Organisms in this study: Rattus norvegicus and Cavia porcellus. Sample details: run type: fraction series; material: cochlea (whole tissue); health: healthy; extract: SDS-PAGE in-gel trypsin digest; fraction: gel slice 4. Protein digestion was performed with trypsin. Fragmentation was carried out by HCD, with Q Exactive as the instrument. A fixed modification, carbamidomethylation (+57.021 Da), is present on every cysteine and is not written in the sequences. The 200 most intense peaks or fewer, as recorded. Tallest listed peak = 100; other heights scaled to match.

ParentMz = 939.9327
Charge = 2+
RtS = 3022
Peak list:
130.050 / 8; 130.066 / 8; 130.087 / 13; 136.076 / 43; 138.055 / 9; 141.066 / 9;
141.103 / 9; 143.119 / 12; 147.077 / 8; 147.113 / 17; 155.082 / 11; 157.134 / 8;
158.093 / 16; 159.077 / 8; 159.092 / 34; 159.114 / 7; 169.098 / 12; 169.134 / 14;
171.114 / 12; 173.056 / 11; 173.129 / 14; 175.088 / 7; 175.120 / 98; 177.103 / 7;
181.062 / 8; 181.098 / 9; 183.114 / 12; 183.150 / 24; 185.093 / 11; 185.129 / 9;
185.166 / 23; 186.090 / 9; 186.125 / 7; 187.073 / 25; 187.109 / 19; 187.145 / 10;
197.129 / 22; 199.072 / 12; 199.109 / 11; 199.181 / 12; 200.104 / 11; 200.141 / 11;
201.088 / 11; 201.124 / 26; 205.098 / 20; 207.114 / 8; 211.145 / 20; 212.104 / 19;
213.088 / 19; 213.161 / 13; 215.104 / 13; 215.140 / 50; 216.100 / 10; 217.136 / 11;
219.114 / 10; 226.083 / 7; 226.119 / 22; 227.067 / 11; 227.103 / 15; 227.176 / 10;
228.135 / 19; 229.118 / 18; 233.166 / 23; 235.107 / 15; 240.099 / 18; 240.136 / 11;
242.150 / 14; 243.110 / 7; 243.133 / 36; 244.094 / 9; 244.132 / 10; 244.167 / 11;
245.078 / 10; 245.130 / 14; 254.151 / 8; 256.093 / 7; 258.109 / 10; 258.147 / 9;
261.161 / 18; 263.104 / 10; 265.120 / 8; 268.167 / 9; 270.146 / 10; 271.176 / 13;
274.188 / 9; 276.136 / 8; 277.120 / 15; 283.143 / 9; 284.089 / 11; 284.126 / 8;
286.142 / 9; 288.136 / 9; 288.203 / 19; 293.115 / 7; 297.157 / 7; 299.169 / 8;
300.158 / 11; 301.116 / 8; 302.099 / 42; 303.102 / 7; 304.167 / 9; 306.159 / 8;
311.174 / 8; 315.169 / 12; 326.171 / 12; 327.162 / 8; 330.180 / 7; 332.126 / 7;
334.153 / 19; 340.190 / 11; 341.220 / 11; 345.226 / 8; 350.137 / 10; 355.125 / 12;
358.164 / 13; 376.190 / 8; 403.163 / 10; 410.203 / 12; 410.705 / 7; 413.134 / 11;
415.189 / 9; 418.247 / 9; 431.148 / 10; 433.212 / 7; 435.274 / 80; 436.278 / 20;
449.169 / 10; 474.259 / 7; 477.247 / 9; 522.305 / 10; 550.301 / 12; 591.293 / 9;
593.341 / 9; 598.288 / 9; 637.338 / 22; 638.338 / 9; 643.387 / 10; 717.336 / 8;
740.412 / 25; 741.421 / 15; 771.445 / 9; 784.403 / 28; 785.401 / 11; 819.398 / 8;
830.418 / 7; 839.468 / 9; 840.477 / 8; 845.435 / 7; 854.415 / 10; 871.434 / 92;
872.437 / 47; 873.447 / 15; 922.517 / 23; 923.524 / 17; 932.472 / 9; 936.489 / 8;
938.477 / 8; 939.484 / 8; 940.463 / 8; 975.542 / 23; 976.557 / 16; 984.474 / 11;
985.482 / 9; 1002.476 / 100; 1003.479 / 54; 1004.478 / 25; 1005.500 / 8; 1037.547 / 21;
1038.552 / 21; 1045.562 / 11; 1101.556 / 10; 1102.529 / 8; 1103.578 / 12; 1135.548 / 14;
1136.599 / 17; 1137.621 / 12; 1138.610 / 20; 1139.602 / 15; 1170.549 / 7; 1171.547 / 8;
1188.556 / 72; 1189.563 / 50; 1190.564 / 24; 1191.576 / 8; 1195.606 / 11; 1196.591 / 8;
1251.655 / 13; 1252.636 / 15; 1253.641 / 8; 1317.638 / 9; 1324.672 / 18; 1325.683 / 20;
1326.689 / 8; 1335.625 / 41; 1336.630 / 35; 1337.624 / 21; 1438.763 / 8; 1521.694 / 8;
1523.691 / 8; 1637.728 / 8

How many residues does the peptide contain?
15 amino acid residues.

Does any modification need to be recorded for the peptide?
No reportable modification.

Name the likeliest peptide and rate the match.
LEDGEFWMSFSDFLR
P(correct): 99%

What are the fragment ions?
1002.476: y8+ | 175.120: y1+ | 871.434: y7+ | 435.274: y3+ | 1188.556: y9+ | 1003.479: y8+ iso1 | 215.140: a2+ | 1189.563: y9+ iso1 | 872.437: y7+ iso1 | 302.099: int(EDG) | 1335.625: y10+ | 243.133: b2+ | 1336.630: y10+ iso1 | 159.092: W immonium | 784.403: y6+ | 1004.478: y8+ iso2 | 1190.564: y9+ iso2 | 637.338: y5+ | 1337.624: y10+ iso2 | 436.278: y3+ iso1 | 288.203: y2+ | 158.093: y1-NH3+ | 873.447: y7+ iso2 | 271.176: y2-NH3+ | 358.164: b3+ | 550.301: y4+ | 284.089: int(EDG-H2O) | 984.474: y8-H2O+ | 785.401: y6+ iso1 | 350.137: int(FSD) | 449.169: int(DGEF) | 854.415: y7-NH3+ | 638.338: y5+ iso1 | 985.482: y8-H2O+ iso1 | 418.247: y3-NH3+ | 1521.694: y12+ | 1191.576: y9+ iso3 | 1171.547: y9-H2O+ iso1 | 376.190: int(DFL) | 332.126: int(FSD-H2O) | 1170.549: y9-H2O+ | 303.102: int(EDG) iso1

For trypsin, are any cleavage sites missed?
None.